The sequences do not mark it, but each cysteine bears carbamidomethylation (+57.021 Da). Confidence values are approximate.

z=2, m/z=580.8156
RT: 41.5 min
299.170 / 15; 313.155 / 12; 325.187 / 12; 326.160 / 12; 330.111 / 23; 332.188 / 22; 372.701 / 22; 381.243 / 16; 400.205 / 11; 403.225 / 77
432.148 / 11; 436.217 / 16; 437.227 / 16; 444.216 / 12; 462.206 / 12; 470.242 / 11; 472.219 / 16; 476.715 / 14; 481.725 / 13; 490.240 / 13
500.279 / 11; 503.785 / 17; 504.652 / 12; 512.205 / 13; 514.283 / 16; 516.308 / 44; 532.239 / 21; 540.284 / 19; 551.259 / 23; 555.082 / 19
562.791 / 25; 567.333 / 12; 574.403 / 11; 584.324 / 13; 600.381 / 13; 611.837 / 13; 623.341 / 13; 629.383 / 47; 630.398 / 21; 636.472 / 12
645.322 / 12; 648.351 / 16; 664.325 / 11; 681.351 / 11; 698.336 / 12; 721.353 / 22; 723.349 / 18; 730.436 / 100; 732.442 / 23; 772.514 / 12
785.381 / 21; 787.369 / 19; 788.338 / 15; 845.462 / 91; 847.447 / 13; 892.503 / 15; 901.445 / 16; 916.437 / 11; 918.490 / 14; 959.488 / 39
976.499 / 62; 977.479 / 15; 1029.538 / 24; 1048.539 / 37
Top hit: LAMDTILANAK
Probability correct: 99%
Modifications: none | Formula: C50H89N13O16S | Precursor mass error: -9.0 ppm | Cleavages seen: 7 of 10 | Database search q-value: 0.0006 | Neutral mass: 1159.617 Da | Residues the ladder does not order: L1-A2, N9-K11
Explained peaks:
mz,ion
299.170,int. LAN
332.188,y3
403.225,y4
516.308,y5
532.239,b5
629.383,y6
645.322,b6
730.436,y7
845.462,y8
976.499,y9
1029.538,y10-H2O

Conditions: Experimental condition: organism: Macaca fascicularis; material: sperm. The protein sample was treated with trypsin for digestion. Data were collected on timsTOF Pro.